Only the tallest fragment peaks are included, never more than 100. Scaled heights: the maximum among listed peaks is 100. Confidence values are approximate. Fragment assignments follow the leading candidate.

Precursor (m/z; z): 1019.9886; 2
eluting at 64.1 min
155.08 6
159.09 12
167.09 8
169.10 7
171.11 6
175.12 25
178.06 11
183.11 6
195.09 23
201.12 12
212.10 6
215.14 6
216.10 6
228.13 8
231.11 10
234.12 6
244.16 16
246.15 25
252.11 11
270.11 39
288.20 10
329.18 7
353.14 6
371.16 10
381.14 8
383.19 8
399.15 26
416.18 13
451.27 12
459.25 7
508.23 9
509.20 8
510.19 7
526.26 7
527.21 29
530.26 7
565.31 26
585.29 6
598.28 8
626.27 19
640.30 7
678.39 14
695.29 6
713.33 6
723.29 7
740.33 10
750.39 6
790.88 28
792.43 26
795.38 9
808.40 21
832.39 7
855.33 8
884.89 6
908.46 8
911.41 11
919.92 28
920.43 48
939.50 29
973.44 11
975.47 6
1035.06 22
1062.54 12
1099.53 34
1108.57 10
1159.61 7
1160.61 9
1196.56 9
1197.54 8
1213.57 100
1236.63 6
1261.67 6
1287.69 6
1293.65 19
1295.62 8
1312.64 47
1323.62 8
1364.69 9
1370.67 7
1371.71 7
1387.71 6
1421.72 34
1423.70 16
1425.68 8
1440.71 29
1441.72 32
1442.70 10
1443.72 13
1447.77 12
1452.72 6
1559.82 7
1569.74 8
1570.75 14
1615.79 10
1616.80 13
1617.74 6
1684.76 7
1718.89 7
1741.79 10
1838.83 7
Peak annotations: y(1) +R at 175.12, y(2) +L at 288.20, y(3) +Y at 451.27, y(4) +N at 565.31, y(5) +I at 678.39, y(6) +N at 792.43, y(7) +F at 939.50, y(8) +C[Carbamidomethyl] at 1099.53, y(9) +N at 1213.57, y(10) +V at 1312.64, y(11) +Q at 1440.71, y(12) +E at 1569.74, y(13) +D at 1684.76, y(14) +G at 1741.79, y(15) +P at 1838.83, y(15)++ at 919.92, b(2) +LS at 201.12, y(9)-NH3 at 1196.56, y(10)-NH3 at 1295.62, y(15)-NH3++ at 911.41, b(2)-H2O at 183.11, int(PGD) at 270.11, int(PGDE) at 399.15, int(PGDEQ) at 527.21, int(PGDEQV) at 626.27, y(15)++ iso1 at 920.43, y(11) iso1 at 1441.72, y(12) iso1 at 1570.75
Match: LSPGDEQVNC[Carbamidomethyl]FNINYLR [almost certain]
Modified residues: carbamidomethylation on C10
Calculated mass: 2037.9578 Da
Matched intensity: 49%
Backbone bonds with an ion: 15 of 16
Protein's organism: Homo sapiens
Precursor neutral mass: 2037.963 Da
Stretches of unproven order: L1-S2

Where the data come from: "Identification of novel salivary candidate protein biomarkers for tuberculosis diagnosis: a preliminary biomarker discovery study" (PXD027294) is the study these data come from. The sample comes from Homo sapiens. Sample details: material: saliva. Peptides were produced with trypsin as the protease. Fragmentation by HCD; spectra measured on Q Exactive.